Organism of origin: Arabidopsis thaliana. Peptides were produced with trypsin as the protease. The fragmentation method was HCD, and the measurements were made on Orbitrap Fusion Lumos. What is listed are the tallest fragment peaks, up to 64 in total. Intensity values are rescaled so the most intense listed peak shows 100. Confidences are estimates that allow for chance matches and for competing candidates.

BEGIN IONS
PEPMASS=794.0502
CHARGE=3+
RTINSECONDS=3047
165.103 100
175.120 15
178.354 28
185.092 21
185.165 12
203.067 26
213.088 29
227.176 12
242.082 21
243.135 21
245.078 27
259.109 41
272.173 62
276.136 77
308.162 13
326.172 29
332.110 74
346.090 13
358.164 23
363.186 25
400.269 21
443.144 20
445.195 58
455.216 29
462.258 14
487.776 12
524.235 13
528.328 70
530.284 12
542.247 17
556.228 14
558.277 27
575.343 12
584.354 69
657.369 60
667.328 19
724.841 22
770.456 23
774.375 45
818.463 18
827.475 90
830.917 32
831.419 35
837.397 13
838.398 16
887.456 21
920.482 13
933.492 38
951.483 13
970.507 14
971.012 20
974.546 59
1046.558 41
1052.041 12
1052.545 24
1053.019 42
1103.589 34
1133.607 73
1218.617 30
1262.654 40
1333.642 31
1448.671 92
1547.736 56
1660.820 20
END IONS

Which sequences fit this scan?
- FQSDELLVDDDEFGLEGAKPR [0.99]

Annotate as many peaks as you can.
175.120,y1
272.173,y2
400.269,y3
528.328,y5
657.369,y6
770.456,y7
827.475,y8
974.546,y9
487.776,y9++
1103.589,y10
1218.617,y11
1333.642,y12
667.328,y12++
1448.671,y13
724.841,y13++
1547.736,y14
774.375,y14++
1660.820,y15
830.917,y15++
887.456,y16++
1053.019,y19++
276.136,b2
259.109,b2-NH3
203.067,internal SD
227.176,internal LL
243.135,internal EL
245.078,internal DE
332.110,internal SDE
346.090,internal DDD
358.164,internal DEL
445.195,internal SDEL
831.419,y15++ M+1

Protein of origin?
ER membrane protein complex subunit 10 (At1g65270, A0A654EWV8), residues 21 to 41 (not unique: other genes encoding it, 4).

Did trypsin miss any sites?
Zero missed sites.

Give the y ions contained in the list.
y1, y2, y3, y5, y6, y7, y8, y9, y10, y11, y12, y13, y14, y15, y16 and y19.